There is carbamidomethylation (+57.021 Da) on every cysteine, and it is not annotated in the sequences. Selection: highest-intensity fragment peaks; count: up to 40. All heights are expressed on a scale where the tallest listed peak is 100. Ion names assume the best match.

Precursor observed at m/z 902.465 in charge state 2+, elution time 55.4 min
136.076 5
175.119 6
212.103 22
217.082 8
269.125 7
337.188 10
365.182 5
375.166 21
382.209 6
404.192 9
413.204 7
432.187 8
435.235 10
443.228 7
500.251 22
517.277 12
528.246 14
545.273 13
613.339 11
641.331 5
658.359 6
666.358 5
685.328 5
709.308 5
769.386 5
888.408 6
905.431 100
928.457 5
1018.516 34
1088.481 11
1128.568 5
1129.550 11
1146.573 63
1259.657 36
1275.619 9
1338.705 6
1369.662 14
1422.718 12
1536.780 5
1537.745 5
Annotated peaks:
| m/z | ion |
|---|---|
| 175.119 | y1 +R |
| 435.235 | y3 +PY |
| 709.308 | y5 +NC |
| 905.431 | y7 +PV |
| 1018.516 | y8 +L |
| 1146.573 | y9 +Q |
| 1259.657 | y10 +I |
| 1422.718 | y11 +Y |
| 382.209 | b4 |
| 545.273 | b5 +Y |
| 658.359 | b6 +I |
| 888.408 | y7-NH3 |
| 1129.550 | y9-NH3 |
| 365.182 | b4-NH3 |
| 528.246 | b5-NH3 |
| 641.331 | b6-NH3 |
| 769.386 | b7-NH3 |
| 517.277 | a5 |
| 212.103 | PN internal |
| 269.125 | GPN internal |
| 375.166 | PNY internal |
| 432.187 | GPNY internal |
| 136.076 | imm Y |
Sequence: LGPNYIQLPVNCPYR
Confidence in the match: fair, 80%
Alternative assignments: LGPNYLQIPVNCPYR - speculative, 20%
The sequence fits with Ile and with Leu.
Observed mass: 1802.915 Da
Another precursor seems to contribute: KPQILQQTSAGGEPAICFDIGYSAR, charge 3, m/z 903.12; its peaks: y6 666.358, y8 928.457, y9 1088.481, b13 1338.705, y12 1369.662

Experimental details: Protease for the digest: trypsin. Fragmentation used: HCD.